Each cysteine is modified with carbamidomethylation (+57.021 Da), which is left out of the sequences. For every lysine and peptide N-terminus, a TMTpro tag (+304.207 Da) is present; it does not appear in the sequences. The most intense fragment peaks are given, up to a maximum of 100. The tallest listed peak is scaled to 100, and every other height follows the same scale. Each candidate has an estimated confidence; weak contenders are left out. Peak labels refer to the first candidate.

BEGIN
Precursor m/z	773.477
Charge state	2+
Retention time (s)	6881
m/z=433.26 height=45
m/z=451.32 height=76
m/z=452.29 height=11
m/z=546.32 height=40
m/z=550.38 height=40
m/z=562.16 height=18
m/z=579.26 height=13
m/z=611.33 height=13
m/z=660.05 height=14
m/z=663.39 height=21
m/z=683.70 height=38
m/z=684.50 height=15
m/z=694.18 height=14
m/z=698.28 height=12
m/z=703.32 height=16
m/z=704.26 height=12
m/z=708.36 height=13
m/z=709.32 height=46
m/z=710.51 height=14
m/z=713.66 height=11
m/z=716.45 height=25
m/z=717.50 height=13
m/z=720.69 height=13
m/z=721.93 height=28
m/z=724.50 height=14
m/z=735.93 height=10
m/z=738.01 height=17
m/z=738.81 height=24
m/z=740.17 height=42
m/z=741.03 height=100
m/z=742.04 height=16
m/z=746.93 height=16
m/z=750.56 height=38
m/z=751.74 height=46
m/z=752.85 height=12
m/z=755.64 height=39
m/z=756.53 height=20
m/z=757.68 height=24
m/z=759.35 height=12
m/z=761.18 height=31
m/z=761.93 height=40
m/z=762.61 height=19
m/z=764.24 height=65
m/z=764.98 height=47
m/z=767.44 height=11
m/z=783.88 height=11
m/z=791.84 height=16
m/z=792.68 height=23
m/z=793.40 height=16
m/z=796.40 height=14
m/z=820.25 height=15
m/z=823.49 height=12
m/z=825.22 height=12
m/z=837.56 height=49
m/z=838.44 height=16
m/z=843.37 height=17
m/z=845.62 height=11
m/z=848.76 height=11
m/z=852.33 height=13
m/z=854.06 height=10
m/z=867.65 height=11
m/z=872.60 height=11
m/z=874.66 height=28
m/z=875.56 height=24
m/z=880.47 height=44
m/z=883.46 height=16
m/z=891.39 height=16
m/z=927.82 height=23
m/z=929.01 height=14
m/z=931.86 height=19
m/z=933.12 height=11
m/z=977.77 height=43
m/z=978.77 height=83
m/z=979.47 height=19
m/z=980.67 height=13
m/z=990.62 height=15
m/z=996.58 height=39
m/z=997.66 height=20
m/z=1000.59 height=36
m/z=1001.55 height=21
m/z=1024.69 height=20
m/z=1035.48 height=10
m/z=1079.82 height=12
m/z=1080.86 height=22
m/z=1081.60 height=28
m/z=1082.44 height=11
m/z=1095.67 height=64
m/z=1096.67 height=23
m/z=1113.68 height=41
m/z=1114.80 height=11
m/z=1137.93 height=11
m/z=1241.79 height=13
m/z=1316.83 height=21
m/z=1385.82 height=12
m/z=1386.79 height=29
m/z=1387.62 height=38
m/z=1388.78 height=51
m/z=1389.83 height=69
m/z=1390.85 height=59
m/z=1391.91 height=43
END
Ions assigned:
* 451.32 = y1
* 764.24 = precursor-H2O²⁺
* 1095.67 = b7
* 837.56 = y5
* 709.32 = b3
* 433.26 = b1
* 1113.68 = y7
* 550.38 = y2
* 546.32 = b2
* 996.58 = b6
* 750.56 = y4
* 1000.59 = y6
* 1001.55 = y6 iso1
* 663.39 = y3
* 997.66 = b6 iso1
* 838.44 = y5 iso1
* 883.46 = b5
* 796.40 = b4
* 710.51 = b3 iso1
* 452.29 = y1 iso1
* 1114.80 = y7 iso1
Peptide: QLYSSLVK
Reliability: almost certain
Modifications: only the fixed ones
Molecular formula: C59[13C]14H122N12[15N]4O19
Calculated mass: 1544.9423 Da
Share of listed intensity explained: 28%
From protein: Myomegalin (PDE4DIP, Q5VU43)
Species: Homo sapiens
Observed mass: 1544.939 Da
Order not shown by the fragments: none

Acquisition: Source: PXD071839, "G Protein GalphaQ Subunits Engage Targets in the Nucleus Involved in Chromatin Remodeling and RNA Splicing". The sample analysed here came from Homo sapiens. Sample conditions: strain: HEK293A; material: cells; extract: streptavidin pulldown of biotinylated proteins; multiplexed conditions: Galphaq(Q209L)-TurboID, Galphaq(wild type)-TurboID, TurboID-CaaX control. Proteins were cut into peptides with trypsin. Precursors were fragmented using CID; instrument: Orbitrap Fusion. Low-resolution MS/MS; allow 0.5 m/z on fragment masses.